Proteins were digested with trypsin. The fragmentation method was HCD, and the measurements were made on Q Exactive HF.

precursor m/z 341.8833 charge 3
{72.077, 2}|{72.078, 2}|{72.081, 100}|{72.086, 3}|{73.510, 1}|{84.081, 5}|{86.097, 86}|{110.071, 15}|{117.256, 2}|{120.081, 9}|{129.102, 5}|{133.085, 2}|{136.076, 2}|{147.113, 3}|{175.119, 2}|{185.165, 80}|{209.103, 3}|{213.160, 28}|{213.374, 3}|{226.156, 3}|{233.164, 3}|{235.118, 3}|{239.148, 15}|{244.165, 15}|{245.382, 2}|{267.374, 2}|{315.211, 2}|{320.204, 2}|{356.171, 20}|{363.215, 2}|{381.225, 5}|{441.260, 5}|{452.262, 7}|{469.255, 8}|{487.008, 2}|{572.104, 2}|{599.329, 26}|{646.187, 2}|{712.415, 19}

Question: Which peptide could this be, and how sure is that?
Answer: VLVLFAHPK
Reliability: 99%
Runners-up: none found

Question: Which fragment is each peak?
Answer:
mz,ion
72.081,Imm-V
84.081,Imm-K-17
86.097,Imm-L/I
110.071,Imm-H
120.081,Imm-F
129.102,y1-18
147.113,y1
185.165,a2
209.103,int AH
213.160,b2
226.156,y2-18
235.118,int HP
244.165,y2
356.171,int FAH
363.215,y3-18
381.225,y3
452.262,y4
469.255,int LFAH
599.329,y5
712.415,y6

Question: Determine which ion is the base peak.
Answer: At m/z 72.081 the ion is Imm-V, which denotes the immonium ion of valine.

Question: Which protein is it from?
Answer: Glutathione-regulated potassium-efflux system ancillary protein KefG (SAMN05192545_1360, A0ABY0UBV8, Maribacter dokdonensis), residues 4 to 12 (other genes whose proteins hold it: 1).

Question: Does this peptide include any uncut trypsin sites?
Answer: There are none.

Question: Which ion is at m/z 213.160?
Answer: The peak at m/z 213.160 is assigned to b2, which represents the first 2 residues (VL), charge 1+.